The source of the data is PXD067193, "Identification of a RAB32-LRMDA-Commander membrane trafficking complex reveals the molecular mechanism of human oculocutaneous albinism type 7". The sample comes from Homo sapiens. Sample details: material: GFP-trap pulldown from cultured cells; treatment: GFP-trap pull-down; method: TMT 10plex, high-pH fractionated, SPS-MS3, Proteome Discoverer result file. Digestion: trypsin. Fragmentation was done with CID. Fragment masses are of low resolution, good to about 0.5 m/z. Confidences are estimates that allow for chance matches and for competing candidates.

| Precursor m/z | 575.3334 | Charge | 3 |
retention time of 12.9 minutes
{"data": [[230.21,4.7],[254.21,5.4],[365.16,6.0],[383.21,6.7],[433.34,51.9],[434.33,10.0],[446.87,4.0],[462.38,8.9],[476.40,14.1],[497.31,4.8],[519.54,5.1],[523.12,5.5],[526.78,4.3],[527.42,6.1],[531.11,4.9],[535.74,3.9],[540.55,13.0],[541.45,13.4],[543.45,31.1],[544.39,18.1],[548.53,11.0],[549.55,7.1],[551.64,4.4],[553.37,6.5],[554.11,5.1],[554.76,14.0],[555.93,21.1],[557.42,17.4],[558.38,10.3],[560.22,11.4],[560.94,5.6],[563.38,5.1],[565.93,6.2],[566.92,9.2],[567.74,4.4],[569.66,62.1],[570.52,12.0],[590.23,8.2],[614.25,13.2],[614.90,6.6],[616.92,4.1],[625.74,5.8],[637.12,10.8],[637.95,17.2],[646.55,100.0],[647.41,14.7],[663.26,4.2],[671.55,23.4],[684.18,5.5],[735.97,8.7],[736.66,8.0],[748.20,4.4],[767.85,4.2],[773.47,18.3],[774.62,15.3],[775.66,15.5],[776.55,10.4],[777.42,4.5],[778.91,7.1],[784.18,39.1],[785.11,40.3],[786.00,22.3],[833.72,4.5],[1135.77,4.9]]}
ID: RPENPK(+229.16)PQDGK(+229.16)
Confidence: 0.99
Calculated monoisotopic mass: 1722.9783 Da
Precursor mass error: +0.1 ppm
Share of listed intensity explained: 46%
Bond coverage: 8 of 10
Marked peaks:
254.21: b2
365.16: b3-H2O
383.21: b3
433.34: y2
434.33: y2 iso1
476.40: b6++
497.31: b4
548.53: y3
565.93: y6++
569.66: p-H2O+++
614.25: y7++
646.55: b9++
671.55: y8++
735.97: y9++
773.47: y5
775.66: y10-H2O++
784.18: y10++